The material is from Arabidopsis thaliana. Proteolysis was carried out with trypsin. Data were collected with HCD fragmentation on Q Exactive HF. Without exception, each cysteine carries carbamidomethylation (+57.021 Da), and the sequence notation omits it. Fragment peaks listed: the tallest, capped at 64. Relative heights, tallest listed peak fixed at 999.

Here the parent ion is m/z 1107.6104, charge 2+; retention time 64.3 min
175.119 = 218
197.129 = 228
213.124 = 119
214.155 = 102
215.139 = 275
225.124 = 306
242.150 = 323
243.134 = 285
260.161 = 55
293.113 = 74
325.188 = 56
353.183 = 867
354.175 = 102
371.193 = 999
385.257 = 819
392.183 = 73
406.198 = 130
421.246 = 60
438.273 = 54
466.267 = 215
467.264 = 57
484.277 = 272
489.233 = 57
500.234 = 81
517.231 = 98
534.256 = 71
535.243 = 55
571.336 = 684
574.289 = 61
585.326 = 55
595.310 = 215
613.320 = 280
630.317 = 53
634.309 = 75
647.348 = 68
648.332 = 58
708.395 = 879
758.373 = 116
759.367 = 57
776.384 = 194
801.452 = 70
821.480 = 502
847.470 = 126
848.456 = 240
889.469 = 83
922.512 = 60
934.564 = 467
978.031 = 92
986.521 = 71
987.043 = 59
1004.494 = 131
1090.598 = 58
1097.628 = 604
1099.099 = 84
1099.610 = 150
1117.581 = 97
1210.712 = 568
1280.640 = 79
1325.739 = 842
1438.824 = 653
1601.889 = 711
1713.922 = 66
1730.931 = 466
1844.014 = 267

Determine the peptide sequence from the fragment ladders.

Charge 2+ and m/z 1107.6104 put the neutral mass of the precursor at 2213.206 Da.

For the y series, read from the C-terminus and start from water plus a proton (19.018):
y1 175.119: +156.101 = R
y3 385.257: +210.138 = maybe L/I + P; order not shown
y4 571.336: +186.079 = W
y5 708.395: +137.059 = H
y6 821.480: +113.085 = L/I
y7 934.564: +113.084 = L/I
y8 1097.628: +163.064 = Y
y9 1210.712: +113.084 = L/I
y10 1325.739: +115.027 = D
y11 1438.824: +113.085 = L/I
y12 1601.889: +163.065 = Y
y13 1730.931: +129.042 = E
y14 1844.014: +113.083 = L/I
Subtracting the last y ion from MH+: 370.20 = a gap that this step does not resolve

Series: b; read from: N-terminus; start: a proton (1.007):
b2 243.134: +242.127 = maybe E + L/I, or K + N; order not shown
b3 371.193: +128.059 = Q
b4 484.277: +113.084 = L/I
b5 613.320: +129.043 = E
b6 776.384: +163.064 = Y
b7 889.469: +113.085 = L/I
b8 1004.494: +115.025 = D
b9 1117.581: +113.087 = L/I
b10 1280.640: +163.059 = Y

Reading, N- to C-terminus: <242.127>QLEYLDLYLLHW<210.138>R (unresolved stretches are given as masses). Any L could be I.

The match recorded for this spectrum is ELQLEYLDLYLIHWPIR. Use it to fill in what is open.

EL accounts for the 242.127 gap (calc. 242.127).
PI accounts for the 210.138 gap (calc. 210.137).
The peptide's calculated mass is 2213.188 Da.

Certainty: near certain, 99%
Peak identities:
y1	175.119
y3	385.257
y4	571.336
y5	708.395
y6	821.480
y7	934.564
y8	1097.628
y9	1210.712
y10	1325.739
y11	1438.824
y12	1601.889
y12²⁺	801.452
y13	1730.931
y14	1844.014
y14²⁺	922.512
b2	243.134
b3	371.193
b4	484.277
b5	613.320
b6	776.384
b7	889.469
b8	1004.494
b9	1117.581
b10	1280.640
y15-NH3²⁺	978.031
b2-H2O	225.124
b3-H2O	353.183
b4-H2O	466.267
b5-H2O	595.310
b6-H2O	758.373
a2	215.139
a5	585.326
prec-NH3²⁺	1099.099
internal-LQ-CO	214.155
internal-LQ	242.150
internal-EY	293.113
internal-YLD	392.183
internal-LEY	406.198
internal-QLEY	534.256
prec-NH3²⁺+i	1099.610